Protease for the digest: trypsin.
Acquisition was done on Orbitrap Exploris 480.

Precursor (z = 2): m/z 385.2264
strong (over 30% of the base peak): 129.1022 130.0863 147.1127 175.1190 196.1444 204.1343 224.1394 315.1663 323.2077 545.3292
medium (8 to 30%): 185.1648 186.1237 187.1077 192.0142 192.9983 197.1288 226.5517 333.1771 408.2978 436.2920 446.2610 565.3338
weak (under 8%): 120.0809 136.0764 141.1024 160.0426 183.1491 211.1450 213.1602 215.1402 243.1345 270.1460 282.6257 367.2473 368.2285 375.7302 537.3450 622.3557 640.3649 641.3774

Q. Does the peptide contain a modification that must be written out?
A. Yes, the peptide bears cyclisation to pyroglutamate on the N-terminus.

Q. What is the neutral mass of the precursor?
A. 768.438 Da, where the mass equals 2 times (m/z − 1.00728).

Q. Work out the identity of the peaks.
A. y(1) at 147.1127, y(2) at 204.1343, y(3) at 333.1771, y(4) at 446.2610, y(5) at 545.3292, y(1)-18 at 129.1022, y(1)-17 at 130.0863, y(2)-18 at 186.1237, y(2)-17 at 187.1077, y(3)-18 at 315.1663, a(2) at 197.1288

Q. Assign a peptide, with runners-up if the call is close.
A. [Gln->pyro-Glu]-QLVIEGK
Match probability: 99%
Runners-up: n/a

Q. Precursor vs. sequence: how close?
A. That is an error of +0.1 ppm, since the calculated m/z is 385.2264.

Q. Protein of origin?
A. ABC-type transport system, periplasmic component/surface lipoprotein (Ferpe_0004, H9U9H4), residues 338 to 344.

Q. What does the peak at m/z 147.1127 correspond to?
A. m/z: 147.1127 | Ion: y(1) | Description: the last residue (K), charge 1+